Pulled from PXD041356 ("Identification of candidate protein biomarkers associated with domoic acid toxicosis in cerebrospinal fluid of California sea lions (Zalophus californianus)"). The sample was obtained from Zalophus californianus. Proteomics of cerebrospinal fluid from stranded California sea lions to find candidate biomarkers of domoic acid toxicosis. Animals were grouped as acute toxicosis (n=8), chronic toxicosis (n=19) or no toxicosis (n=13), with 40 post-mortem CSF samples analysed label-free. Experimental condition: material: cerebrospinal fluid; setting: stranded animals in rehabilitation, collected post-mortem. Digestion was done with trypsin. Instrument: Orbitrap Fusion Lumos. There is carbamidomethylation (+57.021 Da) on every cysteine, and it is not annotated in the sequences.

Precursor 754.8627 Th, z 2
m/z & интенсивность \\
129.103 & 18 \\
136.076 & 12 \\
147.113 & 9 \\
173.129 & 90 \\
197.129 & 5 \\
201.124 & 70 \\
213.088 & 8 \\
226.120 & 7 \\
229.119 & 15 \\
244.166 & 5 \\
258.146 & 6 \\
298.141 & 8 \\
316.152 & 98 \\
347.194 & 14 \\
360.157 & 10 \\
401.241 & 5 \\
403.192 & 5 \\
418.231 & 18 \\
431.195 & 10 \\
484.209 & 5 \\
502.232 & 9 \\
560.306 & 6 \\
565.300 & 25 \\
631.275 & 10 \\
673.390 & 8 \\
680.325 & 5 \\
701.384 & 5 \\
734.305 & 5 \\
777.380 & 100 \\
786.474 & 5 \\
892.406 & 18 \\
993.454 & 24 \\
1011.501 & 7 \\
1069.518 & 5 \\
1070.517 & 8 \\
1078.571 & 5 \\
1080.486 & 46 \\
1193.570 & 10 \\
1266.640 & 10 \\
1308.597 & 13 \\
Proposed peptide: SLDLSTDPDFAAEK
P(correct): 0.99
Mods: none
Formula: C65H101N15O26
Matched intensity: 86%
Cleavages seen: 11 of 13
Source protein: Angiotensinogen (AGT, A0A6J2D9B9)
Organism: Zalophus californianus
Measured neutral mass: 1507.711 Da
Order not fixed by the main ion series: S1-L2, A12-E13
Interpreted peaks:
147.113	y1
347.194	y3
418.231	y4
565.300	y5
680.325	y6
777.380	y7
892.406	y8
993.454	y9
1080.486	y10
1193.570	y11
1308.597	y12
201.124	b2
316.152	b3
129.103	y1-H2O
258.146	y2-H2O
298.141	b3-H2O
173.129	a2
213.088	internal DP
229.119	internal LD
360.157	internal PDF
431.195	internal PDFA
502.232	internal PDFAA
631.275	internal PDFAAE